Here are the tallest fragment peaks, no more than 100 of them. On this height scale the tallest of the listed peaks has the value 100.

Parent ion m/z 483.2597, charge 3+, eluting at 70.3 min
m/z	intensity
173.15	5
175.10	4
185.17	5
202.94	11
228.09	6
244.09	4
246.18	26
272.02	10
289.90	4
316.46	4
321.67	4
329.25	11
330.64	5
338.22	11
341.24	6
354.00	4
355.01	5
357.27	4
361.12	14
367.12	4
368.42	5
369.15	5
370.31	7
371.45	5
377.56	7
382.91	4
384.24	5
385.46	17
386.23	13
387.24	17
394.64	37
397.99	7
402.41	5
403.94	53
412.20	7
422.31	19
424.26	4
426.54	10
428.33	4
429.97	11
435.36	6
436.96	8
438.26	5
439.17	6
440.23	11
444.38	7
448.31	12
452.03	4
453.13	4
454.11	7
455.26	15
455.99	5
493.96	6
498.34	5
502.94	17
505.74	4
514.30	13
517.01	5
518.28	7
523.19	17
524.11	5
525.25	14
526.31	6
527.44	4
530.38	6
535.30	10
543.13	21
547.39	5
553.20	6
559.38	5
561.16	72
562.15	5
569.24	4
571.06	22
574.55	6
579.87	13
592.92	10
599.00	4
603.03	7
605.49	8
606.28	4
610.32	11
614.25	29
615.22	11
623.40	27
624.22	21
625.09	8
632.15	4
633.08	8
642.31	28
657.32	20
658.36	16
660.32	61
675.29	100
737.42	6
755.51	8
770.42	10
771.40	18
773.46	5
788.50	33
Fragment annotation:
b2: 202.94
y2: 246.18
y6++: 338.22
y3: 361.12
b8++: 387.24
y7++: 394.64
y10++: 523.19
b6-H2O or y5-H2O: 543.13
y5 or b6: 561.16
y11++: 579.87
b12-H2O++: 592.92
y12++: 623.40
b13-H2O++ or b7-H2O: 642.31
y6-H2O: 657.32
b7: 660.32
y6: 675.29
b8: 773.46
y7: 788.50
Candidate: DSSLSAVLNSIDVK, probability 0.99
Mods: none
Formula: C61H106N16O24
Share of listed intensity explained: 43%
Bonds covered: 7 of 13
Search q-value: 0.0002
Order not fixed by the main ion series: D1-S2, S5-V7, N9-I11, V13-K14

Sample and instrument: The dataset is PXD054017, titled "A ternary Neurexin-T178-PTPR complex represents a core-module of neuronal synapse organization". The study's record names Mus musculus and Rattus norvegicus. Experimental condition: material: brain membrane fraction; treatment: affinity purification with anti-GBRG2; method: Orbitrap Elite, CID top10. Digested with trypsin. Low-resolution MS/MS; allow 0.5 m/z on fragment masses.